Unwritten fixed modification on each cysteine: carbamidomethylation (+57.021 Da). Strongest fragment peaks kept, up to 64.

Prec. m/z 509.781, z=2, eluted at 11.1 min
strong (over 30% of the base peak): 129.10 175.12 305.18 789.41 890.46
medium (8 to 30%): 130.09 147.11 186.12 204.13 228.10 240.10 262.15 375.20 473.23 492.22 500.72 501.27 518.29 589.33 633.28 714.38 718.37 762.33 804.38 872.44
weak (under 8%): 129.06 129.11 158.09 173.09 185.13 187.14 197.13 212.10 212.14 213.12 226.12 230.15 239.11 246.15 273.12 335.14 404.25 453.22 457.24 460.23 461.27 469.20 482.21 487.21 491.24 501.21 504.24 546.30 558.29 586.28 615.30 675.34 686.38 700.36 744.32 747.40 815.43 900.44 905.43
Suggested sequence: KTAEAGGVTGK (confidence 99%)
PTMs: none
Theoretical neutral mass: 1017.5455 Da
Bonds covered: 10 of 10
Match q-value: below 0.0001
From protein: Poly [ADP-ribose] polymerase 1 (PARP1, P09874)
Protein positions: 87-97
Neutral mass: 1017.547 Da
Stretches of unproven order: none
Annotation: 129.06 int AG | 129.10 y1-H2O | 130.09 y1-NH3 | 147.11 y1 | 173.09 int TA | 186.12 y2-H2O | 204.13 y2 | 212.14 b2-H2O | 213.12 b2-NH3 | 230.15 b2 | 305.18 y3 | 404.25 y4 | 461.27 y5 | 501.27 b5 | 518.29 y6 | 558.29 b6 | 589.33 y7 | 615.30 b7 | 686.38 a8 | 700.36 y8-H2O | 714.38 b8 | 718.37 y8 | 789.41 y9 | 815.43 b9 | 872.44 b10 | 890.46 y10

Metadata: This one is from Homo sapiens. Sample details: strain: HEK293T; material: cells; genotype: overexpression of Flag-tagged Amuc_2172; treatment: bait: Flag-Amuc_2172; extract: anti-Flag immunoprecipitation. The digesting enzyme was trypsin. Spectra were recorded on Orbitrap Fusion Lumos using HCD fragmentation.